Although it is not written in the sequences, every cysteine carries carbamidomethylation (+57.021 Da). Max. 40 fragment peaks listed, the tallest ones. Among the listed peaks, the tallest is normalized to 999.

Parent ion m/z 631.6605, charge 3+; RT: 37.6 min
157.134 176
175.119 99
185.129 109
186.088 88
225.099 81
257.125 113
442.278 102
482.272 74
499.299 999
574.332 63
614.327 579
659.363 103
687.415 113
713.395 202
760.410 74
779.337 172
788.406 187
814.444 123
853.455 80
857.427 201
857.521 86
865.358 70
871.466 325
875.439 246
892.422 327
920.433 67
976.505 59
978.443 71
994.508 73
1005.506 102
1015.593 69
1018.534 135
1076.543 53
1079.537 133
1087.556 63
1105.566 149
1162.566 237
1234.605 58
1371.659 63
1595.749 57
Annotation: 175.119 -> y1 +R, 442.278 -> y4 +PGI, 499.299 -> y5 +G, 614.327 -> y6 +D, 713.395 -> y7 +V, 814.444 -> y8 +T, 871.466 -> y9 +G, 1018.534 -> y10 +F, 1105.566 -> y11 +S, 1234.605 -> y12 +E, 1371.659 -> y13 +H, 1595.749 -> y15 +HS, 185.129 -> b2 +AL, 659.363 -> b6, 788.406 -> b7 +E, 875.439 -> b8 +S, 1079.537 -> b10 +FG, 482.272 -> y5-NH3, 853.455 -> y9-H2O, 1087.556 -> y11-H2O, 857.427 -> b8-H2O, 1162.566 -> b11-H2O, 157.134 -> a2, 760.410 -> a7, 225.099 -> int(HS)
Top hit: ALIHSHESFGTVDGPGIR (prob. 99%)
Mods: none
Elemental formula: C83H129N25O26
Error: +3.0 ppm
Explained intensity: 75%
Backbone bonds with an ion: 13 of 17
Protein: Pyruvate formate-lyase-activating enzyme (pflA, A0A0B7GWK3)
Neutral mass: 1891.960 Da
Order not shown by the fragments: A1-L2, H4-S5, P15-I17
Likely interfering peptide: ANAIITMNEER, 2+, precursor 631.32. Ions: 186.088 -> b2, 257.125 -> b3, 779.337 -> y6, 892.422 -> y7, 1005.506 -> y8, 1076.543 -> y9

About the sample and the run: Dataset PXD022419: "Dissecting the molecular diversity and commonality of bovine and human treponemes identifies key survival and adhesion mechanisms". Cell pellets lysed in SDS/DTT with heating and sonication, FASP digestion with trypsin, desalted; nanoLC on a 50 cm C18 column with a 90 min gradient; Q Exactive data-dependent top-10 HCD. Sample conditions: organism: Treponema phagedenis; material: cell pellet. The digesting enzyme was trypsin. Instrument used: Q Exactive.